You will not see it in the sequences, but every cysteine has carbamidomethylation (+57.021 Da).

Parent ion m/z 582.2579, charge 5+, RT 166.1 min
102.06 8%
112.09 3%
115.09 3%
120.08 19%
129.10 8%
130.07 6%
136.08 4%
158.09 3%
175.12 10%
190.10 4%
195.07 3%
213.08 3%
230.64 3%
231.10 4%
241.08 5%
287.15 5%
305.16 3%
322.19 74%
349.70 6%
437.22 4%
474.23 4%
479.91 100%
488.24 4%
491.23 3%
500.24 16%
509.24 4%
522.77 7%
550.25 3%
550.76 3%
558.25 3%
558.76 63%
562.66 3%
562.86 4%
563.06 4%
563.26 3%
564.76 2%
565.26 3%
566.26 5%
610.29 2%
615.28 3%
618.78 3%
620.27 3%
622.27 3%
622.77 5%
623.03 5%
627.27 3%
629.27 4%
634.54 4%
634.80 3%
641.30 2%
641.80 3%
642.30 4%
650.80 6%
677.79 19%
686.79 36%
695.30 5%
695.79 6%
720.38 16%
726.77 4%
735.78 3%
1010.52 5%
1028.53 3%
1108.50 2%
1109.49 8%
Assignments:
mz,ion
175.12,y1+ +R
322.19,y2+ +F
437.22,y3+ +D
566.26,y4+ +E
695.30,y5+ +E
479.91,y10+++
735.78,b11++
158.09,y1-NH3+
305.16,y2-NH3+
558.76,y8-H2O++
241.08,b2-H2O+
500.24,b8-H3PO4++
564.76,b9-H3PO4++
629.27,b10-H3PO4++
686.79,b11-H3PO4++
726.77,b11-H2O++
102.06,a1+
231.10,a2+
562.66,p-H3PO4^5
112.09,immonium R-NH3
120.08,immonium F
562.86,p-H3PO4^5 isotope
563.06,p-H3PO4^5 2nd isotope
563.26,p-H3PO4^5 3rd isotope
565.26,b9-H3PO4++ isotope
First choice: EEDFRRPS(ph)EEDFRRPWEEDFR
Probability: 90%
PTMs: phosphorylation on S8
Chemical formula: C123H176N37O44P
Theoretical neutral mass: 2906.2409 Da
Matched intensity: 68%
Bond coverage: 6 of 20
Source protein: RNA-binding protein 12B (RBM12B, Q8IXT5)
Position in protein: 584-604
Protein's organism: Homo sapiens
Residues the ladder does not order: E1-D11, F12-W16

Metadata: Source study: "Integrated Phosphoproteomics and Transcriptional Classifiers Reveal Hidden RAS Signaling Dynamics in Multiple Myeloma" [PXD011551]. The sample was prepared from Homo sapiens. Experimental condition: health: multiple myeloma; strain: AMO-1; extract: phosphopeptide enrichment (Fe3+-IMAC). The proteins underwent trypsin digestion. Spectra from Q Exactive Plus, fragmentation method HCD.